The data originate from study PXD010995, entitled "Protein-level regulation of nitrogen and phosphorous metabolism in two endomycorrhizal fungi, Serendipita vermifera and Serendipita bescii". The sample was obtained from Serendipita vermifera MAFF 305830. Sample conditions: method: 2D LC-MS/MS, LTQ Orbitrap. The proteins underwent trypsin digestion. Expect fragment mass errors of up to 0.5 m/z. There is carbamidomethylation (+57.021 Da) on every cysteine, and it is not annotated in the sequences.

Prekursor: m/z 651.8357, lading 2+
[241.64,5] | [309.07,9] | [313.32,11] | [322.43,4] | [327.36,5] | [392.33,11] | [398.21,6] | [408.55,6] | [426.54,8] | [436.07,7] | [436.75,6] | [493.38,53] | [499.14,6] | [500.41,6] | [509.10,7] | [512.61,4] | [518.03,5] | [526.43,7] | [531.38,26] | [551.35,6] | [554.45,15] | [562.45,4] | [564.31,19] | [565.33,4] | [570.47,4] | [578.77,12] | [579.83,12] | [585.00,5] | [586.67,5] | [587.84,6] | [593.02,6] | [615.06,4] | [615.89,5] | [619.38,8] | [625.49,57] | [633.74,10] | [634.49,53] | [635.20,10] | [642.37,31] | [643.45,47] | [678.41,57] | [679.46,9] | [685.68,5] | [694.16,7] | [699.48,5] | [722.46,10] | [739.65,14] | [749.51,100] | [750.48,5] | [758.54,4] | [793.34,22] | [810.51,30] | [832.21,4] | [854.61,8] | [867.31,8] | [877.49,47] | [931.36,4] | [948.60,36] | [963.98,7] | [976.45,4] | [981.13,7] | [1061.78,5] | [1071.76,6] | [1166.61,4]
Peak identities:
  322.43 y2 +M[Oxidation]R
  493.38 y4 +GN
  564.31 y5 +A
  678.41 y6 +N
  749.51 y7 +A
  877.49 y8 +Q
  948.60 y9 +A
  1061.78 y10 +I
  531.38 y10 2+
  426.54 b5
  554.45 b6 +Q
  625.49 b7 +A
  739.65 b8 +N
  810.51 b9 +A
  408.55 b5-H2O
  722.46 b8-NH3
  793.34 b9-NH3
  327.36 a4
  526.43 a6
  642.37 prec-H2O 2+
  565.33 y5 iso1
  679.46 y6 iso1
  750.48 y7 iso1
Match: AGIIAQANAGNM[Oxidation]R
P(correct): 0.99
Could also be: nothing close
Elemental formula: C52H91N19O18S; Calculated mass: 1301.6510 Da; Precursor error: +4.5 ppm; Bond coverage: 8 of 12; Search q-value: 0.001; Protein match: Elongation factor 2 (M408DRAFT_287942, A0A0C3BEQ3); Position in protein: 43-55; Observed mass: 1301.657 Da; Order not fixed by the main ion series: A1-I3, G10-N11, M12-R13